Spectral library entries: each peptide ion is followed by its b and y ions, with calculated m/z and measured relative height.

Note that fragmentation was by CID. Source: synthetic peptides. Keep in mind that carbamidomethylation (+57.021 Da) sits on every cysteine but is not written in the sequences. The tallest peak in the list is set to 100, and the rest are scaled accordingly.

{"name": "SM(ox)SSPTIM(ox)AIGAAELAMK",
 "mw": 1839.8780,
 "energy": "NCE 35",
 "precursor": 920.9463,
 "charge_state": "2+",
 "mz_array": [349.190, 409.139, 462.274, 506.192, 561.288, 591.317, 607.239, 662.354, 668.354, 716.881, 720.323, 733.391, 760.397, 790.413, 803.913, 867.359, 877.430, 903.497, 938.396, 974.534, 1051.480, 1108.501, 1121.569, 1179.538, 1234.653, 1250.576, 1335.701, 1379.618, 1432.754, 1492.702, 1519.786, 1563.739, 1606.818, 1694.780],
 "intensity_array": [3, 5, 7, 2, 1, 6, 3, 21, 3, 70, 10, 11, 18, 88, 16, 11, 6, 58, 5, 36, 27, 4, 75, 8, 17, 4, 6, 6, 100, 7, 7, 8, 15, 6],
 "annotation": ["y3+", "b4+", "y4+", "b5+", "y11++", "y5+", "b6+", "y6+", "y13++", "y14++", "b7+", "y7+", "y15++", "y8+", "y16++", "b8+", "y17++", "y9+", "b9+", "y10+", "b10+", "b11+", "y11+", "b12+", "y12+", "b13+", "y13+", "b14+", "y14+", "b15+", "y15+", "b16+", "y16+", "b17+"]}

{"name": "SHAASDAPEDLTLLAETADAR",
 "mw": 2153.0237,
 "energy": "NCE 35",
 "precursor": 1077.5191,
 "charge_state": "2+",
 "mz_array": [361.183, 367.172, 432.220, 454.204, 533.268, 569.231, 640.269, 644.841, 662.310, 733.348, 737.321, 793.407, 846.432, 866.364, 959.516, 965.474, 981.391, 1034.003, 1060.563, 1094.475, 1173.647, 1195.523, 1288.674, 1308.607, 1417.717, 1421.691, 1492.728, 1514.770, 1585.807, 1621.770, 1700.834, 1722.818, 1787.866, 1793.855, 1858.903, 1908.882, 1929.940, 1979.919],
 "intensity_array": [1, 4, 1, 3, 10, 18, 36, 2, 14, 34, 5, 1, 29, 4, 14, 3, 17, 2, 19, 9, 22, 8, 9, 17, 6, 28, 14, 100, 39, 9, 11, 2, 16, 2, 12, 14, 11, 2],
 "annotation": ["y3+", "b4+", "y4+", "b5+", "y5+", "b6+", "b7+", "y12++", "y6+", "y7+", "b8+", "y15++", "y8+", "b9+", "y9+", "y19++", "b10+", "y20++", "y10+", "b11+", "y11+", "b12+", "y12+", "b13+", "y13+", "b14+", "b15+", "y14+", "y15+", "b16+", "y16+", "b17+", "y17+", "b18+", "y18+", "b19+", "y19+", "b20+"]}

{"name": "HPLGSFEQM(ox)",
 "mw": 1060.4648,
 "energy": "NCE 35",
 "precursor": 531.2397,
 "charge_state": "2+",
 "mz_array": [166.053, 235.119, 294.112, 348.203, 384.687, 405.224, 423.154, 448.717, 492.257, 570.223, 639.325, 657.255, 714.276, 768.367, 827.360, 896.426],
 "intensity_array": [50, 28, 28, 12, 3, 17, 7, 9, 16, 9, 29, 3, 16, 78, 9, 100],
 "annotation": ["y1+", "b2+", "y2+", "b3+", "b7++", "b4+", "y3+", "b8++", "b5+", "y4+", "b6+", "y5+", "y6+", "b7+", "y7+", "b8+"]}

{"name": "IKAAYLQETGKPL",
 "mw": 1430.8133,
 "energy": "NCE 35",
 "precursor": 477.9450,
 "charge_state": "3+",
 "mz_array": [229.155, 242.186, 258.163, 313.223, 322.684, 330.708, 357.250, 384.261, 386.714, 394.737, 414.271, 443.256, 459.258, 509.782, 515.319, 524.787, 538.293, 547.324, 560.306, 595.824, 602.340, 644.361, 650.867, 659.872, 660.408, 772.420, 788.466, 917.509],
 "intensity_array": [26, 26, 13, 8, 11, 16, 5, 24, 76, 100, 66, 26, 89, 29, 74, 34, 5, 32, 8, 34, 47, 92, 16, 18, 63, 11, 21, 3],
 "annotation": ["y2+", "b2+", "y5++", "b3+", "y6++", "b6++", "y3+", "b4+", "y7++", "b7++", "y4+", "y8++", "b8++", "b9++", "y5+", "y9++", "b10++", "b5+", "y10++", "y11++", "b11++", "y6+", "b12++", "y12++", "b6+", "y7+", "b7+", "b8+"]}

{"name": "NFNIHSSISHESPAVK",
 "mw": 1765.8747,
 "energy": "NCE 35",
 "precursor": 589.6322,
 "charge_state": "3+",
 "mz_array": [246.181, 262.119, 357.172, 376.162, 384.206, 414.271, 427.722, 457.230, 484.264, 489.246, 501.303, 527.780, 569.275, 571.296, 626.305, 630.346, 633.797, 639.826, 677.313, 696.367, 713.337, 753.389, 761.358, 767.405, 800.369, 810.892, 826.923, 854.437, 913.453, 1000.485, 1054.553, 1141.585],
 "intensity_array": [2, 12, 1, 7, 7, 4, 10, 5, 4, 6, 8, 5, 6, 42, 5, 15, 4, 29, 5, 35, 5, 100, 18, 6, 1, 19, 4, 5, 2, 2, 1, 1],
 "annotation": ["y2+", "b2+", "b6++", "b3+", "y7++", "y4+", "y8++", "b8++", "y9++", "b4+", "y5+", "y10++", "b10++", "y11++", "b5+", "y6+", "b11++", "y12++", "b12++", "y13++", "b6+", "y14++", "b14++", "y7+", "b7+", "b15++", "y15++", "y8+", "b8+", "b9+", "y10+", "y11+"]}

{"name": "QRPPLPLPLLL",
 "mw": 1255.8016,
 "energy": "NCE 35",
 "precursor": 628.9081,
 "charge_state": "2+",
 "mz_array": [245.186, 285.167, 401.750, 450.277, 455.323, 479.272, 506.819, 563.361, 564.879, 568.407, 592.357, 665.460, 802.493, 972.649, 1012.630],
 "intensity_array": [4, 6, 2, 13, 37, 2, 26, 100, 6, 3, 24, 8, 34, 17, 18],
 "annotation": ["y2+", "b2+", "b7++", "b8++", "y4+", "b4+", "b9++", "b10++", "y10++", "y5+", "b5+", "y6+", "b7+", "y9+", "b9+"]}

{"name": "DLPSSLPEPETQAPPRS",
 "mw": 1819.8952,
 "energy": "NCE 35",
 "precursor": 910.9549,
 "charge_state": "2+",
 "mz_array": [456.257, 500.235, 527.294, 604.799, 613.319, 655.352, 661.341, 704.857, 756.400, 796.899, 839.415, 853.441, 858.434, 982.495, 1065.510, 1111.538, 1208.591, 1294.616, 1321.675, 1365.653, 1408.707],
 "intensity_array": [22, 2, 6, 2, 19, 2, 4, 2, 4, 91, 5, 3, 3, 21, 2, 2, 100, 4, 4, 17, 2],
 "annotation": ["y4+", "b5+", "y5+", "y11++", "b6+", "y6+", "y12++", "y13++", "y7+", "y15++", "b8+", "y16++", "b16++", "y9+", "b10+", "y10+", "y11+", "b12+", "y12+", "b13+", "y13+"]}

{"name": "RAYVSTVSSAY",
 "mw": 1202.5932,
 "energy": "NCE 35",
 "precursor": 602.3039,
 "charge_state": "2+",
 "mz_array": [182.081, 228.146, 253.118, 340.150, 389.216, 391.209, 427.182, 432.732, 476.248, 490.277, 511.767, 526.251, 577.309, 678.357, 714.330, 777.425, 864.457, 951.489, 1022.527],
 "intensity_array": [11, 6, 17, 11, 22, 6, 50, 22, 11, 33, 100, 6, 6, 11, 17, 100, 28, 39, 78],
 "annotation": ["y1+", "b2+", "y2+", "y3+", "b7++", "b3+", "y4+", "b8++", "b9++", "b4+", "b10++", "y5+", "b5+", "b6+", "y7+", "b7+", "b8+", "b9+", "b10+"]}

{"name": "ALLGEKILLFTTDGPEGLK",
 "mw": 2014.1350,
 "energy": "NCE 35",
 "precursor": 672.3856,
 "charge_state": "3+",
 "mz_array": [298.213, 317.218, 408.709, 419.773, 459.232, 476.315, 484.277, 532.767, 543.314, 549.850, 589.309, 600.335, 612.372, 645.851, 650.897, 708.411, 715.362, 725.456, 736.922, 766.440, 816.410, 830.961, 838.540, 849.969, 859.472, 878.480, 916.014, 917.457, 935.022, 951.624, 1064.526, 1098.692, 1199.740],
 "intensity_array": [5, 7, 7, 5, 18, 9, 9, 20, 20, 16, 9, 100, 5, 7, 30, 52, 61, 7, 14, 5, 43, 5, 27, 20, 32, 30, 70, 64, 36, 39, 9, 20, 2],
 "annotation": ["b3+", "y3+", "y8++", "b8++", "y9++", "b9++", "b5+", "y10++", "y5+", "b10++", "y11++", "y6+", "b6+", "y12++", "b12++", "b13++", "y7+", "b7+", "b14++", "y14++", "y8+", "y15++", "b8+", "b16++", "y16++", "b17++", "y17++", "y9+", "b18++", "b9+", "y10+", "b10+", "b11+"]}

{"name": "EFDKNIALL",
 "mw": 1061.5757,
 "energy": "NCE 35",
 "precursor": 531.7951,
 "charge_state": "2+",
 "mz_array": [245.186, 277.118, 316.223, 317.645, 374.187, 392.145, 409.706, 429.307, 466.248, 467.274, 543.350, 671.445, 747.367, 786.472, 818.404, 931.488],
 "intensity_array": [41, 2, 10, 1, 3, 1, 12, 2, 100, 1, 2, 2, 8, 9, 43, 22],
 "annotation": ["y2+", "b2+", "y3+", "b5++", "b6++", "b3+", "b7++", "y4+", "b8++", "y8++", "y5+", "y6+", "b6+", "y7+", "b7+", "b8+"]}